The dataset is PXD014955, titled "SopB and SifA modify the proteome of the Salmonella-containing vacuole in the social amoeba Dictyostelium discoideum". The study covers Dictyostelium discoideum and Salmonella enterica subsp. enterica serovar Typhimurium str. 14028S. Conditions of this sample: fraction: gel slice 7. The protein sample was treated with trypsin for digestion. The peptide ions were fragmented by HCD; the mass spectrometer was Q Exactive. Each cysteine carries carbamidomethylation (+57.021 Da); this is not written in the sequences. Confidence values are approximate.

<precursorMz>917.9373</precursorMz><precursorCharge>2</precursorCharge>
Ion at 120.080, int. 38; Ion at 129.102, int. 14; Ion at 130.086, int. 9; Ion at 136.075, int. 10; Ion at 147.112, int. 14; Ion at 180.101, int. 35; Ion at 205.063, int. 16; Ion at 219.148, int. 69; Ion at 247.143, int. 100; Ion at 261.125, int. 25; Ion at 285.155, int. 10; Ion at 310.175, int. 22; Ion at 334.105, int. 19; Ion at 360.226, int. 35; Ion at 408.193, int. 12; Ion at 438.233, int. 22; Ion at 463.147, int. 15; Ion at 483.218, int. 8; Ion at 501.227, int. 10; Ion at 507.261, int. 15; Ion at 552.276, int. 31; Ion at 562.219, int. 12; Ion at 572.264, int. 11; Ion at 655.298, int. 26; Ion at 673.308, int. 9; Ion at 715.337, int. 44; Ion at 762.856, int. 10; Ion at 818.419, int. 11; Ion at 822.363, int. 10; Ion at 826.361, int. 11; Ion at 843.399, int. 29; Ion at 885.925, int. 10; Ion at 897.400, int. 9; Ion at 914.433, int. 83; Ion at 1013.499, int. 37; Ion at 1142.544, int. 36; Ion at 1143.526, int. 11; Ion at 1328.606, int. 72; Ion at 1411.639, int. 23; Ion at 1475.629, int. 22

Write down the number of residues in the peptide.
Its length is 16 residues.

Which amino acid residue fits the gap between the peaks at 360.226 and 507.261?
The gap comes to 147.035. The residue that fits is methionine (M) with oxidation, residue mass 147.035.

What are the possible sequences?
VFIM[Oxidation]GEEVAQYNGAYK - 0.99

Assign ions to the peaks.
- y1, 147.112
- y2, 310.175
- y4, 438.233
- y5, 552.276
- y6, 715.337
- y7, 843.399
- y8, 914.433
- y9, 1013.499
- y10, 1142.544
- y12, 1328.606
- y13, 1475.629
- b2, 247.143
- b3, 360.226
- b4, 507.261
- b7, 822.363
- y1-18, 129.102
- y1-17, 130.086
- y7-17, 826.361
- y8-17, 897.400
- y13-64, 1411.639
- a2, 219.148
- int(M[Oxidation]G), 205.063
- int(IM[Oxidation]), 261.125
- int(M[Oxidation]GE), 334.105
- int(FIM[Oxidation]), 408.193
- int(M[Oxidation]GEE), 463.147
- F immonium, 120.080
- Y immonium, 136.075